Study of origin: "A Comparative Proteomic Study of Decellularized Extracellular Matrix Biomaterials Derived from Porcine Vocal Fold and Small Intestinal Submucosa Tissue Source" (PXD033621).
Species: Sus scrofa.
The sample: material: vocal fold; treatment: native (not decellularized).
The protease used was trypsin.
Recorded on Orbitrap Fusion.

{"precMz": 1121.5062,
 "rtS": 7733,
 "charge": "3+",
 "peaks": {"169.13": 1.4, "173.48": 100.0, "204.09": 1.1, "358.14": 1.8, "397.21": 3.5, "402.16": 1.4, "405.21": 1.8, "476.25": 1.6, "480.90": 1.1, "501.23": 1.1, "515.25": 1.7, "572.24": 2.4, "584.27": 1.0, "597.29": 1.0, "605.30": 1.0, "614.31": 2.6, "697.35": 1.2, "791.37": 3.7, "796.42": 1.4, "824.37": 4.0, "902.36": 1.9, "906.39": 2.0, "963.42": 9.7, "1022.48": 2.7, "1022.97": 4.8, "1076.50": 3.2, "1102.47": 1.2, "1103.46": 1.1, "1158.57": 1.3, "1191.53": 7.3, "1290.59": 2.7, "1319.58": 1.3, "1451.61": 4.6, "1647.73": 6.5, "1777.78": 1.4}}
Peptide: TNADLVSLSQEC(cm)PGIEPVC(cm)VDLGDWEATER [99%]
Elemental formula: C141H220N36O55S2
Calculated mass: 3361.4966 Da
Precursor error: +0.0 ppm
Intensity explained: 39%
Bonds covered: 15 of 29
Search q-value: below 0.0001
Order not shown by the fragments: T1-D4, S7-E11, P13-E16, P17-V18, W25-E26, T28-R30
Labelled peaks:
mz,ion
358.14,internal PVC(cm)
397.21,internal PGIE
402.16,b4
405.21,y3
476.25,y4
515.25,b5
572.24,internal PVC(cm)VD
597.29,b6-NH3
614.31,b6
791.37,y6
796.42,b8-H2O
824.37,y14^2
906.39,y7
963.42,y8
1022.48,y18^2
1022.97,y18^2+i
1076.50,y9
1158.57,b11
1191.53,y10
1290.59,y11
1319.58,b12
1451.61,y12
1647.73,y14